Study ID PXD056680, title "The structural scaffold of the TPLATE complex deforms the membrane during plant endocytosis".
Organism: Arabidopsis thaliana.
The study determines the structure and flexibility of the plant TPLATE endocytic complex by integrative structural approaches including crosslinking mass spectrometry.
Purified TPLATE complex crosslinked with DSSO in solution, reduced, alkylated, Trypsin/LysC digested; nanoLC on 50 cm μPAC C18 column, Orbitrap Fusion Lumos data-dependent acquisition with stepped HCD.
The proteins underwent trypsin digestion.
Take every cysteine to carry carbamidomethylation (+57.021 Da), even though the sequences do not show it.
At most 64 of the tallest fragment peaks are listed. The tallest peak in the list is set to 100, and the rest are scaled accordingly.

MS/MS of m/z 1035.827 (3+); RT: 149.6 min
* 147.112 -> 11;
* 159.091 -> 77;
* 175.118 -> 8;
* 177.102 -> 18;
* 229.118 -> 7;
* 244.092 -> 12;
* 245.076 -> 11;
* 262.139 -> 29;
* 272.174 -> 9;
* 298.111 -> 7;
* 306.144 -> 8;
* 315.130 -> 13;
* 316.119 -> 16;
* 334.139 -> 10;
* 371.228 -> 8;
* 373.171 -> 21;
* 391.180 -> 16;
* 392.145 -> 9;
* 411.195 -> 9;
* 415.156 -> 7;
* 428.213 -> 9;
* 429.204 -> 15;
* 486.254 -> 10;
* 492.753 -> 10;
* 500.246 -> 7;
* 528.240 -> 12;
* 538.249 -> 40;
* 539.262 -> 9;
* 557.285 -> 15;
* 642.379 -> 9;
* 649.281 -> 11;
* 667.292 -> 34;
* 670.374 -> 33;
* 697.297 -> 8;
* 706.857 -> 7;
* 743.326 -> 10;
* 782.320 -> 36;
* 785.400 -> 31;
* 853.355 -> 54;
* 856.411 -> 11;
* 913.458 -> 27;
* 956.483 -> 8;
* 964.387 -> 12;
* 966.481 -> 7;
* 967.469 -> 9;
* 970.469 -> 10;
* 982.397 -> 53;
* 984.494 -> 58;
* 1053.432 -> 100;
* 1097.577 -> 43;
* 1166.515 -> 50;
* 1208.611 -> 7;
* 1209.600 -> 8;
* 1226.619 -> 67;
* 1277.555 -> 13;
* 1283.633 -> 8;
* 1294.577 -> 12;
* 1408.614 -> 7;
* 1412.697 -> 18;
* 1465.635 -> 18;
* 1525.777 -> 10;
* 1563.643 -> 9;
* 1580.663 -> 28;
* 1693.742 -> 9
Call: KIEDAIDQAIEWLDGNQLAEADEFEDK (prob. 0.99)
PTMs: none | Chemical formula: C135H205N33O51 | Monoisotopic mass: 3104.4462 Da | Matched intensity: 87% | Cleavages seen: 24 of 26 | Neutral mass: 3104.459 Da | Stretches of unproven order: K1-E3
Interpreted peaks:
  147.11 y_1
  262.14 y_2
  391.18 y_3
  538.25 y_4
  667.29 y_5
  782.32 y_6
  853.36 y_7
  982.40 y_8
  1053.43 y_9
  1166.52 y_10
  1294.58 y_11
  1408.61 y_12
  1465.64 y_13
  1580.66 y_14
  1693.74 y_15
  371.23 b_3
  486.25 b_4
  557.29 b_5
  670.37 b_6
  785.40 b_7
  913.46 b_8
  984.49 b_9
  492.75 b_9^2
  1097.58 b_10
  1226.62 b_11
  1412.70 b_12
  706.86 b_12^2
  1525.78 b_13
  970.47 b_17^2
  373.17 y_3-H2O
  649.28 y_5-H2O
  964.39 y_8-H2O
  1277.56 y_11-NH3
  1563.64 y_14-NH3
  966.48 b_9-H2O
  967.47 b_9-NH3
  1208.61 b_11-H2O
  1209.60 b_11-NH3
  642.38 a_6
  229.12 internal-ID
  244.09 internal-DQ
  245.08 internal-ED
  315.13 internal-DQA
  392.15 internal-DEF
  415.16 internal-DGNQ
  428.21 internal-AIDQ
  500.25 internal-AIEW
  159.09 imm. W